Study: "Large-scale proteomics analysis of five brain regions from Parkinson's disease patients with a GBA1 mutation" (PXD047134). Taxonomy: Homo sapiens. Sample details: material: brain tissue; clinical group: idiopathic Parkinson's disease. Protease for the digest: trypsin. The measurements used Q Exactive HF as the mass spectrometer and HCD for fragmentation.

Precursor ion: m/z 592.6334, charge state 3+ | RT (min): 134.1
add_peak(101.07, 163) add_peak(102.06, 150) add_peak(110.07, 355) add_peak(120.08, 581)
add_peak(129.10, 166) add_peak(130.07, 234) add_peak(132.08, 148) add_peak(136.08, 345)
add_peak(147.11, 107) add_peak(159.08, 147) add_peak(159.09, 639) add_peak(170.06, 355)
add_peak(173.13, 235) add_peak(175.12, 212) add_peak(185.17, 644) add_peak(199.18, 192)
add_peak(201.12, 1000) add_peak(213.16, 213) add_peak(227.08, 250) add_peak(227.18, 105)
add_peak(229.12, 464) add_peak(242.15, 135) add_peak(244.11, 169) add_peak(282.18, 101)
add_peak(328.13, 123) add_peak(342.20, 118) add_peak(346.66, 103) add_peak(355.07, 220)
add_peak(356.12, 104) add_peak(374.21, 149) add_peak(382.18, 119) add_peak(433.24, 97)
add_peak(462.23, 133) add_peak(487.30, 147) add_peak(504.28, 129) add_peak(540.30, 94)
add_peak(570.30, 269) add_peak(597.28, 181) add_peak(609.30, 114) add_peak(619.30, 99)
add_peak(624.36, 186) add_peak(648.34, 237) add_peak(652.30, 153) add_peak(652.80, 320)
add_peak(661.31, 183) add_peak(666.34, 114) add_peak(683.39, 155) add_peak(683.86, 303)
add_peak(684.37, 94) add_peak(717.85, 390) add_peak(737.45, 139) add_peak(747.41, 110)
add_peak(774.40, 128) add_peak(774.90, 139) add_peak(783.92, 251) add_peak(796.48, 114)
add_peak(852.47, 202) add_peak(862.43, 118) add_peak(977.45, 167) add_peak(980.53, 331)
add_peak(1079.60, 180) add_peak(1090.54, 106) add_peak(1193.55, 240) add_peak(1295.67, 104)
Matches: {"DLILQCLDDKDESIR": "very high"}
Mods: none
Elemental formula: C74H126N20O28S
Monoisotopic mass: 1774.8771 Da
Precursor mass error: +0.7 ppm
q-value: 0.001
Taxon: Homo sapiens
Interpreted peaks: 101.07 immonium Q, 102.06 immonium E, 175.12 y1, 201.12 a2, 229.12 b2, 342.20 b3, 504.28 y4, 570.30 b10-H2O^2, 597.28 y10^2, 619.30 y5, 652.30 y11-H2O^2, 652.80 y11-NH3^2, 661.31 y11^2, 717.85 y12^2, 747.41 y6, 774.40 y13^2, 774.90 y13^2 M+1, 862.43 y7, 977.45 y8, 1090.54 y9, 1193.55 y10